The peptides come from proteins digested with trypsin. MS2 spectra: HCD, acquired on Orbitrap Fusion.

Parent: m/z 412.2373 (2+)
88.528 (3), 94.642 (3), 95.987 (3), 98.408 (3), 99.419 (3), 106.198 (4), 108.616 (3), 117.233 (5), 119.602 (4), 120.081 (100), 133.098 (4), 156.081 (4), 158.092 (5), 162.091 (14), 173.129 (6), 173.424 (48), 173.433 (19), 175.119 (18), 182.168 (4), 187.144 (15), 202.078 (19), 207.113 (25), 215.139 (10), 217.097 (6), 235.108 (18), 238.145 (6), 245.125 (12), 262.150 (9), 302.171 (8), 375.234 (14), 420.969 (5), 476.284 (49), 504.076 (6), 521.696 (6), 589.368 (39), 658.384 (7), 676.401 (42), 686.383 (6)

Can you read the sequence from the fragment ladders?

Converting the precursor at m/z 412.2373 (2+) to neutral mass gives 822.460 Da.

y series from the C-terminal end, starting value H2O + H+ (19.018):
y1 175.119: +156.101 = R
y2 262.150: +87.031 = S
y3 375.234: +113.084 = L/I
y4 476.284: +101.050 = T
y5 589.368: +113.084 = L/I
y6 676.401: +87.033 = S
Delta (MH+ - last y): 147.07 = F

The peptide assignment is FSLTISR, for which the calculated mass is 822.460 Da. The steps do not tell L from I, so the letters chosen there are not shown by the ladders.

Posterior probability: 0.99
Fragment annotation:
m/z 120.081: imm(F)
m/z 158.092: y1-NH3
m/z 175.119: y1
m/z 187.144: int LT-CO
m/z 207.113: a2
m/z 215.139: int LT
m/z 217.097: b2-H2O
m/z 235.108: b2
m/z 245.125: y2-NH3
m/z 262.150: y2
m/z 302.171: int SLT
m/z 375.234: y3
m/z 476.284: y4
m/z 589.368: y5
m/z 658.384: y6-H2O
m/z 676.401: y6